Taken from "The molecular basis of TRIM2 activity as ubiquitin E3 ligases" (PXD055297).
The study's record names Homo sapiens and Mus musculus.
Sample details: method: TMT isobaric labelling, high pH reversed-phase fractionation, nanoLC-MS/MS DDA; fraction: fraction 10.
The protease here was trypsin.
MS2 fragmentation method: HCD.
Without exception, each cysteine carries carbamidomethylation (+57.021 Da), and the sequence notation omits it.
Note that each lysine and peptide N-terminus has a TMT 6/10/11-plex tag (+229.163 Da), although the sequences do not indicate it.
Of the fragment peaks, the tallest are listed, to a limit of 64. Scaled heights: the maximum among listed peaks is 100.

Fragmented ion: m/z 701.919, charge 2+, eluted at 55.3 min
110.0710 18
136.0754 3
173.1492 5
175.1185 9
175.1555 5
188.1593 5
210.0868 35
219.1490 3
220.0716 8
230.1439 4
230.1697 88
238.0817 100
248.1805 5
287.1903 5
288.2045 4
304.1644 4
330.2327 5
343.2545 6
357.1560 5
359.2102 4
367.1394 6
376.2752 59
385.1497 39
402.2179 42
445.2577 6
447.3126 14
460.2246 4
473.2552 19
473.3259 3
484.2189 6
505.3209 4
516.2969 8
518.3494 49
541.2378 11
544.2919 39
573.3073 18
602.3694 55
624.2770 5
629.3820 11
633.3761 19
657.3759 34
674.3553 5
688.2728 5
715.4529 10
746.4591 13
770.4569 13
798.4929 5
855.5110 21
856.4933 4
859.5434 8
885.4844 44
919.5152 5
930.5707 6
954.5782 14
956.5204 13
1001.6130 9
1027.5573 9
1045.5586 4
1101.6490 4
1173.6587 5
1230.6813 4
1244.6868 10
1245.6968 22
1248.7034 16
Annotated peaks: y1 376.2752, y2 447.3126, y3 518.3494, y4 633.3761, y5 746.4591, y6 859.5434, y8 1001.6130, b1 287.1903, b2 402.2179, b3 473.2552, b4 544.2919, b5 657.3759, b6 770.4569, b7 885.4844, b8 956.5204, b9 1027.5573, a3 445.2577, a4 516.2969, a5 629.3820, intact tag 230.1697
Proposed peptides: {"GDAALLDAAK": "99%"}
PTMs: only the fixed ones
Formula: C56[13C]8H109N13[15N]2O19
Monoisotopic mass: 1401.8233 Da
Intensity explained: 49%
Bonds covered: 9 of 9
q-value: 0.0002
Order not shown by the fragments: none